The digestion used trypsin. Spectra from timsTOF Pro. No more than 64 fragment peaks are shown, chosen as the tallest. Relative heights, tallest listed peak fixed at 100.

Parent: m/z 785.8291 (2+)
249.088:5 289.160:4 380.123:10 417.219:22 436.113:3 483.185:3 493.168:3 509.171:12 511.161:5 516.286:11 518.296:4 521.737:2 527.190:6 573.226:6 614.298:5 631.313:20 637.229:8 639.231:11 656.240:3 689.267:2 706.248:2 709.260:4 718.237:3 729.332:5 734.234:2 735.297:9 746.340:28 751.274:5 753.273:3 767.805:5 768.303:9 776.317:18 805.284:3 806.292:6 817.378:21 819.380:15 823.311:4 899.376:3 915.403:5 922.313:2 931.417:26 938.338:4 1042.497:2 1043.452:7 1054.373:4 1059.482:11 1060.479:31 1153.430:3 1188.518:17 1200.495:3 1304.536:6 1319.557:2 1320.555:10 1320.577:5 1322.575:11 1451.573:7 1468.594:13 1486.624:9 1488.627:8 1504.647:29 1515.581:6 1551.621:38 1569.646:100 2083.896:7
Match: TM[Oxidation]M[Oxidation]EQTADDVQNR
Confidence in the match: 99%
PTMs: oxidation on M2 and oxidation on M3
Elemental formula: C59H99N19O27S2
Precursor error: +2.4 ppm
Bonds covered: 8 of 12
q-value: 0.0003
Order not shown by the fragments: M3-T6, N12-R13
What each peak is:
249.088 5 b2
289.160 4 y2
380.123 10 ?
417.219 22 y3
436.113 3 ?
483.185 3 ?
493.168 3 ?
509.171 12 ?
511.161 5 ?
516.286 11 y4
518.296 4 ?
521.737 2 ?
527.190 6 ?
573.226 6 ?
614.298 5 ?
631.313 20 y5
637.229 8 ?
639.231 11 ?
656.240 3 ?
689.267 2 ?
706.248 2 ?
709.260 4 ?
718.237 3 ?
729.332 5 ?
734.234 2 ?
735.297 9 y12^2
746.340 28 y6
751.274 5 ?
753.273 3 ?
767.805 5 ?
768.303 9 ?
776.317 18 ?
805.284 3 ?
806.292 6 ?
817.378 21 y7
819.380 15 ?
823.311 4 ?
899.376 3 ?
915.403 5 ?
922.313 2 b8-H2O
931.417 26 ?
938.338 4 ?
1042.497 2 ?
1043.452 7 ?
1054.373 4 ?
1059.482 11 ?
1060.479 31 ?
1153.430 3 ?
1188.518 17 ?
1200.495 3 ?
1304.536 6 y11-H2O
1319.557 2 ?
1320.555 10 ?
1320.577 5 ?
1322.575 11 ?
1451.573 7 y12-H2O
1468.594 13 ?
1486.624 9 ?
1488.627 8 ?
1504.647 29 ?
1515.581 6 ?
1551.621 38 ?
1569.646 100 ?
2083.896 7 ?